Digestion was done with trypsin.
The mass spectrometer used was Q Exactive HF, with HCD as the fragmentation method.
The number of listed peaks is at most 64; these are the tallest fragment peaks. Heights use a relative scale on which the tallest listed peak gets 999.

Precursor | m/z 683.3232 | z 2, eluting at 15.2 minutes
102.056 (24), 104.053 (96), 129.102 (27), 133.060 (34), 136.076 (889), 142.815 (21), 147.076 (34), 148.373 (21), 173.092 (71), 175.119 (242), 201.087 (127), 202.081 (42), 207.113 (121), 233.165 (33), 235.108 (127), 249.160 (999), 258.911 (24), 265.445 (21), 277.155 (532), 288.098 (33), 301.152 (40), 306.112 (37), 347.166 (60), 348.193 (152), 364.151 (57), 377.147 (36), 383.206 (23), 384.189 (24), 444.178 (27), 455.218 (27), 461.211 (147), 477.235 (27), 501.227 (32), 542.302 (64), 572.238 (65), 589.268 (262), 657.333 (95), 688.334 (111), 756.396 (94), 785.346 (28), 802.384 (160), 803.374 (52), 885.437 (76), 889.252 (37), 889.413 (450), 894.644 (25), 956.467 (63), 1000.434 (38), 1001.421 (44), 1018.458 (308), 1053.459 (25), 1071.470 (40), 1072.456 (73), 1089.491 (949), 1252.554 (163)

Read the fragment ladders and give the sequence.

The precursor m/z of 683.3232 at charge 2+ translates to a neutral mass of 1364.632 Da.

y-ion ladder, read starting at the C-terminus, from H2O plus a proton (19.018):
y1 175.119: +156.101 = R
y3 347.166: +172.047 = a gap consistent with D + G
y4 461.211: +114.045 = N
y5 589.268: +128.057 = Q
y6 688.334: +99.066 = V
y7 802.384: +114.050 = N
y8 889.413: +87.029 = S
y9 1018.458: +129.045 = E
y10 1089.491: +71.033 = A
y11 1252.554: +163.063 = Y
Subtract the last y ion from the whole peptide (MH+): 113.09 = L/I

Reading from the N-terminal end, the b series starts at a proton (1.007):
b2 277.155: +276.148 = a gap consistent with L/I + Y
b3 348.193: +71.038 = A
b4 477.235: +129.042 = E

Partial sequence: LYAESNVQN[gap 172.047]R. L is written for L/I.

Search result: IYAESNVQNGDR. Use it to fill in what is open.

172.047 Da is GD, whose residues add up to 172.048.
Calculated mass 1364.632 Da; observed 1364.632 Da.

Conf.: 99%
Matched peaks:
| m/z | ion |
|---|---|
| 102.056 | immonium E |
| 136.076 | immonium Y |
| 173.092 | int AE-CO |
| 175.119 | y1 |
| 201.087 | int AE |
| 202.081 | int SN |
| 207.113 | int YA-CO |
| 235.108 | int YA |
| 249.160 | a2 |
| 277.155 | b2 |
| 301.152 | int SNV |
| 347.166 | y3 |
| 348.193 | b3 |
| 364.151 | int YAE |
| 461.211 | y4 |
| 477.235 | b4 |
| 572.238 | y5-NH3 |
| 589.268 | y5 |
| 688.334 | y6 |
| 785.346 | y7-NH3 |
| 802.384 | y7 |
| 889.413 | y8 |
| 1000.434 | y9-H2O |
| 1001.421 | y9-NH3 |
| 1018.458 | y9 |
| 1072.456 | y10-NH3 |
| 1089.491 | y10 |
| 1252.554 | y11 |